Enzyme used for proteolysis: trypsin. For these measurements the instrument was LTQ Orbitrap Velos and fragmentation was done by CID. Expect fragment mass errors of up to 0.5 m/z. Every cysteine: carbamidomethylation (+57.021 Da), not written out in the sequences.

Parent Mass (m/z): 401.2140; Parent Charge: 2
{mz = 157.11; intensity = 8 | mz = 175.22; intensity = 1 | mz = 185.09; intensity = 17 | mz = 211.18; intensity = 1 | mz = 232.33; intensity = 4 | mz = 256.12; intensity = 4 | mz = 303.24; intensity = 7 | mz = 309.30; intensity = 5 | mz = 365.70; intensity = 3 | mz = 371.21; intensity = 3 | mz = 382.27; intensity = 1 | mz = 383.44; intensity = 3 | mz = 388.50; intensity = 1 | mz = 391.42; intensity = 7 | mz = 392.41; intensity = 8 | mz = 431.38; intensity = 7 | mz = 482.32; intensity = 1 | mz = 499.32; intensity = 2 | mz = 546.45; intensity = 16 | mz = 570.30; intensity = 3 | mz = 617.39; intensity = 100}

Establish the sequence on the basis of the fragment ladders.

The neutral mass of the precursor (m/z 401.2140, 2+) is 800.413 Da.

Reading the y ions from the C-terminus, with water plus a proton (19.018) as the start:
y1 175.22: +156.20 = R
y2 232.33: +57.11 = G
y3 303.24: +70.91 = A
y4 431.38: +128.14 = K/Q
y5 546.45: +115.07 = D
y6 617.39: +70.94 = A
Going from the last y ion to the whole peptide (MH+): 184.03 = perhaps A + L/I, or P + S (order unknown)

b series, N-terminal residue first, counted from a proton (1.007):
b2 185.09: +184.08 = perhaps A + L/I, or P + S (order unknown)
b3 256.12: +71.03 = A
b4 371.21: +115.09 = D
b5 499.32: +128.11 = K/Q
b6 570.30: +70.98 = A
Final b -> MH+ less water: 213.11 = perhaps G + R, or N + V (order unknown)

The steps fix <184.08>AD(K/Q)AGR, where a mass stands for residues that they leave open.

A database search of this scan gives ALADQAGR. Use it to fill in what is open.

AL accounts for the 184.08 gap (calc. 184.121).
Its calculated mass is 800.414 Da, and the precursor gives 800.413.

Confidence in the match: almost certain
Explained peaks: 157.11 [a2 or y1-H2O]; 175.22 [y1]; 185.09 [b2]; 232.33 [y2]; 256.12 [b3]; 303.24 [y3]; 309.30 [y6^2]; 365.70 [y7^2]; 371.21 [b4]; 392.41 [p-H2O^2]; 431.38 [y4]; 482.32 [b5-NH3]; 499.32 [b5]; 546.45 [y5]; 570.30 [b6]; 617.39 [y6]